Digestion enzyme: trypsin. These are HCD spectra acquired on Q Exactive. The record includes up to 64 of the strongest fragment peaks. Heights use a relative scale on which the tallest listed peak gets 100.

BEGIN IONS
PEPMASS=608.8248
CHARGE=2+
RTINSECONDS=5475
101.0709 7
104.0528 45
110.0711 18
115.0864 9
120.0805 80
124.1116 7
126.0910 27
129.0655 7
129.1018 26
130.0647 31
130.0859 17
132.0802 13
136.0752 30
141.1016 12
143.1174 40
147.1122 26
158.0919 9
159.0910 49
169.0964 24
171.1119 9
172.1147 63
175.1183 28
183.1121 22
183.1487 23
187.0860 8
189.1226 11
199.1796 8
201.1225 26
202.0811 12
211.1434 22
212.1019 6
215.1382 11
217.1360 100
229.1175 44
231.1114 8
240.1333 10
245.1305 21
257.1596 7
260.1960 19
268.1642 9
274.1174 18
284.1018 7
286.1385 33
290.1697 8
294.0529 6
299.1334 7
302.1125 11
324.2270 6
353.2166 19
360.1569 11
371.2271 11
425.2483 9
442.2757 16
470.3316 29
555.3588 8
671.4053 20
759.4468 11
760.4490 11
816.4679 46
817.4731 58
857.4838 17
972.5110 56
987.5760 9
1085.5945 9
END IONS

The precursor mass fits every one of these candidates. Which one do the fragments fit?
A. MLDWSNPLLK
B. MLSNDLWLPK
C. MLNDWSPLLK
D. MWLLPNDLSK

Choose A, MLDWSNPLLK. Match counts for b and y ions: 9 for A, 4 for B, 6 for C and 2 for D.

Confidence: 99%
Peaks accounted for:
* 104.0528 = Imm-M
* 129.1018 = y1-H2O
* 130.0859 = y1-NH3
* 147.1122 = y1
* 159.0910 = Imm-W
* 217.1360 = a2
* 245.1305 = b2
* 260.1960 = y2
* 299.1334 = int(SNP)
* 324.2270 = int(PLL)
* 360.1569 = b3
* 470.3316 = y4
* 671.4053 = y6
* 857.4838 = y7
* 972.5110 = y8
* 1085.5945 = y9
Likely interfering peptide: LDGIGGFLPAVR (2+, m/z 607.85): y1 175.1183, b2 229.1175, b3 286.1385, y4 442.2757, y5 555.3588, y7 759.4468, y8 816.4679